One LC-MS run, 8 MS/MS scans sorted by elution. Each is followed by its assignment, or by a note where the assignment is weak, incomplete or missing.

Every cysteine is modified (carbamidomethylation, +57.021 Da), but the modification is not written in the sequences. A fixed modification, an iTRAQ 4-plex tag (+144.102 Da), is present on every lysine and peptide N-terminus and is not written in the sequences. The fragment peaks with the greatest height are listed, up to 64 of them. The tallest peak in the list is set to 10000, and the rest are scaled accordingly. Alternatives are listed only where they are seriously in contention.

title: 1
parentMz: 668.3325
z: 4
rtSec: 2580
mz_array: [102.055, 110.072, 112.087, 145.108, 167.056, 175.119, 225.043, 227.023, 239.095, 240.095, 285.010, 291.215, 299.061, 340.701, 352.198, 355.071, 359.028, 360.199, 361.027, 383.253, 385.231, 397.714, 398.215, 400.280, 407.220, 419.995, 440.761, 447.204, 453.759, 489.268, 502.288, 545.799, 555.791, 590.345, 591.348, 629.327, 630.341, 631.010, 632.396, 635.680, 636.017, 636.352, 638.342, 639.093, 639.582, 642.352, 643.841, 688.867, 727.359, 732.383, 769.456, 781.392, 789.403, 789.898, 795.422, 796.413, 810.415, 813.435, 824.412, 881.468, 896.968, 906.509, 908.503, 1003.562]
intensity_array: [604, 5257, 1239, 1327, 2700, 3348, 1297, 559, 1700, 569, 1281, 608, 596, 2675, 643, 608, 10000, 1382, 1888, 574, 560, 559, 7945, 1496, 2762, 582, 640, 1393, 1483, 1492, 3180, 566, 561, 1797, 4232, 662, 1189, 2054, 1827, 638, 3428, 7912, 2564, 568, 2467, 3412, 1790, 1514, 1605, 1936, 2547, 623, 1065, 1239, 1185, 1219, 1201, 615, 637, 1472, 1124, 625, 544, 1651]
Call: VRPNS[Phospho]DLSNSTGQSPHHKGQR - good / VRPNSDLS[Phospho]NSTGQSPHHKGQR - speculative
Chemical formula: C101[13C]6H177N38[15N]2O38P
Error: -0.7 ppm
Matched intensity: 44%
Backbone bonds with an ion: 13 of 20
Order not shown by the fragments: V1-R2, P3-D6, L7-S8, G12-Q13, G19-Q20
Fragment assignments (first sequence): 110.072 [immonium H] | 112.087 [immonium R-NH3] | 145.108 [tag ion] | 175.119 [y1] | 340.701 [b5-H3PO4++] | 360.199 [y3] | 383.253 [b2-NH3] | 385.231 [y5++] | 398.215 [b6-H3PO4++] | 400.280 [b2] | 447.204 [b6++] | 453.759 [y6++] | 502.288 [y7++] | 545.799 [y8++] | 632.396 [y4] | 638.342 [y10++] | 643.841 [prec-H3PO4++++] | 688.867 [y11++] | 732.383 [y12++] | 769.456 [y5] | 789.403 [y13++] | 789.898 [y13++ 13C] | 795.422 [b6-H3PO4] | 824.412 [y14-NH3++] | 906.509 [y6] | 908.503 [b7-H3PO4] | 1003.562 [y7]

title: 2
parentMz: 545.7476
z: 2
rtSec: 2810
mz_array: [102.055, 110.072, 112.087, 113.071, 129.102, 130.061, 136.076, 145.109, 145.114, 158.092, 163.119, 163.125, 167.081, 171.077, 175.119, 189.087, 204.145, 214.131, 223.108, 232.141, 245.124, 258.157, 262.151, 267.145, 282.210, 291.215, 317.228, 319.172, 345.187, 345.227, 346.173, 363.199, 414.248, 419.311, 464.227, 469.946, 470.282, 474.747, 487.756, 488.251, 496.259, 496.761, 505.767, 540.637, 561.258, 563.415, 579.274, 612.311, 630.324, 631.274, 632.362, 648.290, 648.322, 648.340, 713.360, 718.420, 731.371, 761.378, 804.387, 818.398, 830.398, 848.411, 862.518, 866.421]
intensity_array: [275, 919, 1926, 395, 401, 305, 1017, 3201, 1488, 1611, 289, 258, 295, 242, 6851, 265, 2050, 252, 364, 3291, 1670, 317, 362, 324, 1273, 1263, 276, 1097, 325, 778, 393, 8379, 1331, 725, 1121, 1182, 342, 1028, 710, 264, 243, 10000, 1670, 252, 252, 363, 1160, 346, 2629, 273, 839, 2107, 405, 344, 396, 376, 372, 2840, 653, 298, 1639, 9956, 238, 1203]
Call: SLS[Phospho]TDTSR - firm
Chemical formula: C37[13C]3H72N12[15N]O20P
Error: -1.7 ppm
Matched intensity: 60%
Backbone bonds with an ion: 6 of 7
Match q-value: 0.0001
Order not shown by the fragments: T4-D5
Fragment assignments: 112.087 [immonium R-NH3] | 145.109 [tag ion] | 158.092 [y1-NH3] | 171.077 [TS-H2O internal] | 175.119 [y1] | 189.087 [TS internal] | 204.145 [a1] | 232.141 [b1] | 245.124 [y2-NH3] | 262.151 [y2] | 317.228 [a2] | 345.187 [y3-H2O] | 345.227 [b2] | 346.173 [y3-NH3] | 363.199 [y3] | 414.248 [b3-H3PO4] | 496.761 [prec-H3PO4++] | 561.258 [y5-H2O] | 579.274 [y5] | 630.324 [b5-H3PO4] | 648.290 [y6-H3PO4] | 731.371 [b6-H3PO4] | 761.378 [y7-H3PO4] | 818.398 [b7-H3PO4]

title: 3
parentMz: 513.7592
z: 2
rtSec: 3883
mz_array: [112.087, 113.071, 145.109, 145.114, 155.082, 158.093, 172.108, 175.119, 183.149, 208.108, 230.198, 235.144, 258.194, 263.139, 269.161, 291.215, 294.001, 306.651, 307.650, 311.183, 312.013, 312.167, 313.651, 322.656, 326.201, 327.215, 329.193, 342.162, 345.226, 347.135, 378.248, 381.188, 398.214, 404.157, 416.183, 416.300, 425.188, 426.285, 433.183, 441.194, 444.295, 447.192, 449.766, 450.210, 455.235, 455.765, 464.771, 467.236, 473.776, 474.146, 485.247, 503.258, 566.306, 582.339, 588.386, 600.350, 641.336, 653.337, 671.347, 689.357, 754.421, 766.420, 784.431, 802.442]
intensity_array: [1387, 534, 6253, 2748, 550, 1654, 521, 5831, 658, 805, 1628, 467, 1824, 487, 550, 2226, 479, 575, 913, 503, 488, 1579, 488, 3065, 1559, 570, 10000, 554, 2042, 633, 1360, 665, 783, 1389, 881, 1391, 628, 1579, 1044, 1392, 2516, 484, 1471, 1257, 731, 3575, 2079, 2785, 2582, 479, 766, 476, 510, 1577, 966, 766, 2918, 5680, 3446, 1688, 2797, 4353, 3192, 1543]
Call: ISVSS[Phospho]PGR - good
Chemical formula: C37[13C]3H72N12[15N]O16P
Error: +1.0 ppm
Matched intensity: 44%
Backbone bonds with an ion: 5 of 7
Order not shown by the fragments: S4-S5, P6-G7
Fragment assignments: 112.087 [immonium R-NH3] | 145.109 [tag ion] | 158.093 [y1-NH3] | 175.119 [y1] | 230.198 [a1] | 258.194 [b1] | 311.183 [y3-H2O] | 312.167 [y3-NH3] | 327.215 [b2-H2O] | 329.193 [y3] | 345.226 [b2] | 398.214 [y4-H3PO4] | 416.300 [a3] | 426.285 [b3-H2O] | 444.295 [b3] | 464.771 [prec-H3PO4++] | 485.247 [y5-H3PO4] | 600.350 [b5-H3PO4] | 671.347 [y7-H3PO4] | 754.421 [b7-H3PO4]

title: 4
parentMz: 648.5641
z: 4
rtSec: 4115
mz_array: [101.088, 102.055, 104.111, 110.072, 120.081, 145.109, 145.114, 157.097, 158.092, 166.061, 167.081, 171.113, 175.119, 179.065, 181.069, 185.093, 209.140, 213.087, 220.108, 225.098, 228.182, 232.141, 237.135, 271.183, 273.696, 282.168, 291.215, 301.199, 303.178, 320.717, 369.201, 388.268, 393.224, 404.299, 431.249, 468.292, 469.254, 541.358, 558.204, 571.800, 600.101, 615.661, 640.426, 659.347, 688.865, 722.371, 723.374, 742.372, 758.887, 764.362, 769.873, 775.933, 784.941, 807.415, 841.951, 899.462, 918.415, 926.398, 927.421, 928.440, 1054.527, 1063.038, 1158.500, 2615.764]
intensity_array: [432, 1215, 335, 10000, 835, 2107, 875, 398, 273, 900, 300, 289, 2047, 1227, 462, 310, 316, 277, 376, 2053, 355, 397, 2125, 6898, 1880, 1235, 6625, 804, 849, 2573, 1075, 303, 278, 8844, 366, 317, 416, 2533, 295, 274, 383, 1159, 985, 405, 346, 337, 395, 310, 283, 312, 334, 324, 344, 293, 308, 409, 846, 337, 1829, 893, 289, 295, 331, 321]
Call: HSPTEDDES[Phospho]AKAEADVHLK - firm
Chemical formula: C98[13C]9H172N28[15N]3O41P
Error: -0.2 ppm
Matched intensity: 68%
Backbone bonds with an ion: 7 of 18
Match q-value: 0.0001
Order not shown by the fragments: P3-D7, E8-D15
Fragment assignments: 102.055 [immonium E] | 110.072 [immonium H] | 145.109 [tag ion] | 157.097 [SP-CO internal] | 167.081 [SP-H2O internal] | 185.093 [SP internal] | 209.140 [VH-CO internal] | 237.135 [VH internal] | 271.183 [y3++] | 282.168 [b1] | 291.215 [y1] | 320.717 [y4++] | 369.201 [b2] | 404.299 [y2] | 541.358 [y3] | 558.204 [PTEDD internal] | 640.426 [y4] | 769.873 [b12-H3PO4++] | 841.951 [y13-H3PO4++] | 899.462 [y14-H3PO4++] | 926.398 [b7] | 927.421 [b15-H3PO4++] | 1063.038 [y17-H3PO4++]

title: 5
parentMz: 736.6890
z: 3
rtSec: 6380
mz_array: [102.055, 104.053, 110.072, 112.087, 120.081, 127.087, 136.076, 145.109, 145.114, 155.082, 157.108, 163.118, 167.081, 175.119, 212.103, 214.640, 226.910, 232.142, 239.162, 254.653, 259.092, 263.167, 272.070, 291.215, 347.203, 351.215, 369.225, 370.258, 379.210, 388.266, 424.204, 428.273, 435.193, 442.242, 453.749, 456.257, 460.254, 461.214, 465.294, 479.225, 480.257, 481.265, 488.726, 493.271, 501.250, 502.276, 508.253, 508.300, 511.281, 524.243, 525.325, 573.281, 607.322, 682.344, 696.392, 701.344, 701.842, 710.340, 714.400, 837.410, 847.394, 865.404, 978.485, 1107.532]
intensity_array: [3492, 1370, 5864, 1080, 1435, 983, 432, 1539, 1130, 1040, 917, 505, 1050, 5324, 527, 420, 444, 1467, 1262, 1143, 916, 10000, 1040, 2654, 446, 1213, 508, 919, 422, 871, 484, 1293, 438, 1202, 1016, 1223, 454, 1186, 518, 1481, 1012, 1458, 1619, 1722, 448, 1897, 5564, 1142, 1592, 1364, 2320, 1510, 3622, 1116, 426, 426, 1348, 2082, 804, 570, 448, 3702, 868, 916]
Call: SFEVEEIEPPNST[Phospho]PPRR - good / SFEVEEIEPPNS[Phospho]TPPRR - speculative
Chemical formula: C90[13C]3H147N25[15N]O34P
Error: +3.2 ppm
Matched intensity: 56%
Backbone bonds with an ion: 10 of 16
Order not shown by the fragments: P9-T13, P15-R16
Fragment assignments (first sequence): 102.055 [immonium E] | 112.087 [immonium R-NH3] | 120.081 [immonium F] | 145.109 [tag ion] | 157.108 [y1-H2O] | 175.119 [y1] | 212.103 [PN internal] | 214.640 [y3++] | 232.142 [b1] | 254.653 [y4-NH3++] | 259.092 [EE internal] | 263.167 [y4++] | 351.215 [a2] | 379.210 [b2] | 428.273 [y3] | 453.749 [y8-H3PO4++] | 480.257 [a3] | 502.276 [y9-H3PO4++] | 508.253 [b3] | 508.300 [y4-NH3] | 525.325 [y4] | 607.322 [b4] | 837.410 [a6] | 847.394 [b6-H2O] | 865.404 [b6] | 978.485 [b7] | 1107.532 [b8]

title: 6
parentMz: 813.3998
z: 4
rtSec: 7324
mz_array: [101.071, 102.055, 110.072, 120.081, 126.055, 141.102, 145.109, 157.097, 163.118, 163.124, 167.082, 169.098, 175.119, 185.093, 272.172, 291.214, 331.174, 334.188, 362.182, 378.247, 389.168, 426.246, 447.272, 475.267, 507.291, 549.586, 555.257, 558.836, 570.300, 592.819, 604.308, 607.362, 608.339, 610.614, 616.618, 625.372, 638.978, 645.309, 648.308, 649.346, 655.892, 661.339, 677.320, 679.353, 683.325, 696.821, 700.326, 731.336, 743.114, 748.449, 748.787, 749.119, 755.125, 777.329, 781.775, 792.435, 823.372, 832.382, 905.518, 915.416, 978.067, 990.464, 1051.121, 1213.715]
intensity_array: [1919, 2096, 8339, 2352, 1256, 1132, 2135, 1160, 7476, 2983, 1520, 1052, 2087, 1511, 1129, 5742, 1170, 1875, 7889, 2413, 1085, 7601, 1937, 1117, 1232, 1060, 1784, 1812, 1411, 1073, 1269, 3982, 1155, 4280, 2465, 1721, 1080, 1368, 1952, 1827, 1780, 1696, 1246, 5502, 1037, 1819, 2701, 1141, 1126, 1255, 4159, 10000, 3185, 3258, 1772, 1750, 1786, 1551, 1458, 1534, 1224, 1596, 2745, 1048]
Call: ADSASSAGAQHGAHSPSPSLSSLLLPSS[Phospho]PGPR - fair / ADSASSAGAQHGAHSPSPSLSSLLLPS[Phospho]SPGPR - speculative
Fragment assignments (first sequence): 101.071 [immonium Q] | 110.072 [immonium H] | 145.109 [tag ion] | 175.119 [y1] | 272.172 [y2] | 331.174 [b2] | 389.168 [y7++] | 426.246 [y4] | 555.257 [b17+++] | 616.618 [b19+++] | 679.353 [y7-H3PO4] | 683.325 [b21+++] | 696.821 [b14++] | 731.336 [b15-H2O++] | 777.329 [y7] | 792.435 [y8-H3PO4] | 823.372 [b17-H2O++] | 832.382 [b17++] | 905.518 [y9-H3PO4] | 915.416 [b19-H2O++] | 990.464 [b10]

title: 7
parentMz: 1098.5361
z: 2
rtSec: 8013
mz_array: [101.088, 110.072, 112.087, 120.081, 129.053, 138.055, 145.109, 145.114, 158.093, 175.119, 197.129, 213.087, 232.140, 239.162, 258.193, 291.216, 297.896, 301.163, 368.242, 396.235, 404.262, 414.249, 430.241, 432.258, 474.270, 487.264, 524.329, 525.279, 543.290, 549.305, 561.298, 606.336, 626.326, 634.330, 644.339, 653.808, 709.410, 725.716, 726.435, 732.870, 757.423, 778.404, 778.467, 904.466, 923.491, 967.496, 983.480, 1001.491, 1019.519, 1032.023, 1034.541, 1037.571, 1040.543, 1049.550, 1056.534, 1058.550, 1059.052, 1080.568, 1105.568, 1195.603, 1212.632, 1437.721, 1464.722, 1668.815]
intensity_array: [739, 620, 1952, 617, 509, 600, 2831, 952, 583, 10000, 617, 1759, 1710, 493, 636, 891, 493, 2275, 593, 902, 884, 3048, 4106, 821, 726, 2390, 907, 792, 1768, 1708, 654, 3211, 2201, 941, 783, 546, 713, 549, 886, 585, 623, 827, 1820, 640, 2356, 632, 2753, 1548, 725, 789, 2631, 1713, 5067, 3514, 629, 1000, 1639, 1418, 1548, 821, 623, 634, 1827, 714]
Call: SSLET[Phospho]LEDIEENAPLRR - tentative / SS[Phospho]LETLEDIEENAPLRR - speculative
Fragment assignments (first sequence): 112.087 [immonium R-NH3] | 145.109 [tag ion] | 158.093 [y1-NH3] | 175.119 [y1] | 232.140 [b1] | 301.163 [b2-H2O] | 404.262 [a3] | 414.249 [b3-H2O] | 432.258 [b3] | 524.329 [y4-NH3] | 543.290 [b4-H2O] | 549.305 [y9++] | 561.298 [b4] | 644.339 [b5-H3PO4] | 709.410 [y6-NH3] | 726.435 [y6] | 757.423 [b6-H3PO4] | 967.496 [y8-NH3] | 1001.491 [b8-H3PO4] | 1049.550 [prec-H3PO4++] | 1080.568 [y9-NH3] | 1195.603 [y10-NH3] | 1212.632 [y10] | 1437.721 [y12-NH3]

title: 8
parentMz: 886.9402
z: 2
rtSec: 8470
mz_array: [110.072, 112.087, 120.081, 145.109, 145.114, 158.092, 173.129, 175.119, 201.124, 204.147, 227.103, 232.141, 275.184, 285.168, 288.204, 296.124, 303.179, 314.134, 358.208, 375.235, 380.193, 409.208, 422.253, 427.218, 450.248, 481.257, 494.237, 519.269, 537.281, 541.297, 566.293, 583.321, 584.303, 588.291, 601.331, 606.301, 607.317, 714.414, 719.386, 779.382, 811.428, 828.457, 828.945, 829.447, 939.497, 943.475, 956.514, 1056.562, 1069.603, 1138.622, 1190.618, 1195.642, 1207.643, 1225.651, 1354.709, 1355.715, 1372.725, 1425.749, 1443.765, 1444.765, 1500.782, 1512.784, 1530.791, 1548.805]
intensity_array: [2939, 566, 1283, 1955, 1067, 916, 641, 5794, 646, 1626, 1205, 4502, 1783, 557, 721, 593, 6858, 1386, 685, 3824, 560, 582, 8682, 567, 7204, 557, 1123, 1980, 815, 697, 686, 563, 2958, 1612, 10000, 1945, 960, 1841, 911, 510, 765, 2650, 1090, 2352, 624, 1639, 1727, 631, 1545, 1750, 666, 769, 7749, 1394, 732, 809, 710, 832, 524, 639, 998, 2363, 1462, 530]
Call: SAFSS[Phospho]LQNIPESLR - firm
Chemical formula: C71[13C]3H122N20[15N]O27P
Error: +1.7 ppm
Matched intensity: 72%
Backbone bonds with an ion: 12 of 13
Order not shown by the fragments: P10-E11
Fragment assignments: 112.087 [immonium R-NH3] | 120.081 [immonium F] | 145.109 [tag ion] | 158.092 [y1-NH3] | 173.129 [SL-CO internal] | 175.119 [y1] | 201.124 [SL internal] | 204.147 [a1] | 227.103 [PE internal] | 232.141 [b1] | 275.184 [a2] | 285.168 [b2-H2O] | 288.204 [y2] | 296.124 [PES-H2O internal] | 303.179 [b2] | 314.134 [PES internal] | 358.208 [y3-NH3] | 375.235 [y3] | 422.253 [a3] | 427.218 [IPES internal] | 450.248 [b3] | 519.269 [b4-H2O] | 537.281 [b4] | 583.321 [y5-H2O] | 584.303 [y5-NH3] | 601.331 [y5] | 606.301 [b5-H3PO4] | 714.414 [y6] | 719.386 [b6-H3PO4] | 811.428 [y7-NH3] | 828.457 [y7] | 939.497 [y8-NH3] | 956.514 [y8] | 1069.603 [y9] | 1138.622 [y10-H3PO4] | 1225.651 [y11-H3PO4] | 1372.725 [y12-H3PO4] | 1443.765 [y13-H3PO4] | 1444.765 [y13-H3PO4 13C] | 1500.782 [b13-H3PO4]

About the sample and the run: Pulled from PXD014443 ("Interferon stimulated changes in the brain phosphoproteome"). The origin of the sample is Mus musculus. Experimental condition: material: primary astrocytes; extract: singly phosphorylated peptides; fraction: 2. The protease used was trypsin. Acquisition instrument: Q Exactive.